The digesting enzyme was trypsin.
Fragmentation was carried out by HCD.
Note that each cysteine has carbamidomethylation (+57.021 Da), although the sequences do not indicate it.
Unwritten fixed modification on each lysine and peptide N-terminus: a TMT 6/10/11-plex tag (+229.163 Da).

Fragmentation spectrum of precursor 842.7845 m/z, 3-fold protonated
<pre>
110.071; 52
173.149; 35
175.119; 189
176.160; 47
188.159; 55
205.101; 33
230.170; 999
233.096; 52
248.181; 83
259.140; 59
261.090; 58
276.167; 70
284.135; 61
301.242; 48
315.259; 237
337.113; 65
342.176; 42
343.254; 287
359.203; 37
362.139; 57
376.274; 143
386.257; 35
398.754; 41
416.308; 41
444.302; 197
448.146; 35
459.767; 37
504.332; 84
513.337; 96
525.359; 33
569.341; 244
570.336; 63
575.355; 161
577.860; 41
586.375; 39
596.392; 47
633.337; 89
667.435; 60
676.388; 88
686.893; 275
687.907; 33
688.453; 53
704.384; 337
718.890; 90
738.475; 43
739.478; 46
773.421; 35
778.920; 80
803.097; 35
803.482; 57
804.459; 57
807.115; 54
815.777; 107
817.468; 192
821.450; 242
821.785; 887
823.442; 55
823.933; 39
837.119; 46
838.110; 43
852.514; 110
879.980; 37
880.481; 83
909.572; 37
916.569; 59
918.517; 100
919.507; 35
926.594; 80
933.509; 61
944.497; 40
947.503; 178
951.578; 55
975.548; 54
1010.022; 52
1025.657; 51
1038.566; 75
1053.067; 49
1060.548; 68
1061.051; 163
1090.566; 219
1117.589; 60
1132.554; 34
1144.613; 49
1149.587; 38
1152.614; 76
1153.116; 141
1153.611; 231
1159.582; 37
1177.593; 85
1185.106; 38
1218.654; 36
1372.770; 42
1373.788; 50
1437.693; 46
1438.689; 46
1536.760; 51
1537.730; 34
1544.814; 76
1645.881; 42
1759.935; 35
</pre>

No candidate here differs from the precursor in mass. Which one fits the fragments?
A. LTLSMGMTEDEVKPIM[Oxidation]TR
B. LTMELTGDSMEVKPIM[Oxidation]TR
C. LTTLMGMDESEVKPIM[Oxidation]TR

B. b and y ions matched: 8 for A, 15 for B and 8 for C.

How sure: 0.98
Peak annotations:
ion	m/z
y1	175.119
y2	276.167
y5	633.337
y10(2+)	718.890
b1	343.254
b2	444.302
b4	704.384
b5	817.468
b6	918.517
b7	975.548
b8	1090.566
b9	1177.593
b11	1437.693
b12	1536.760
b13(2+)	947.503
y2-17	259.140
y3-64	359.203
y5-64	569.341
y6-64	926.594
y10-64(2+)	686.893
y13-64	1645.881
b9-18	1159.582
b16-17(2+)	1117.589
a1	315.259
a2	416.308
a4	676.388
precursor-64(3+)	821.450
precursor-17(3+)	837.119
TME internal	362.139
EVK internal	586.375
cleaved tag	230.170
b11 M+1	1438.689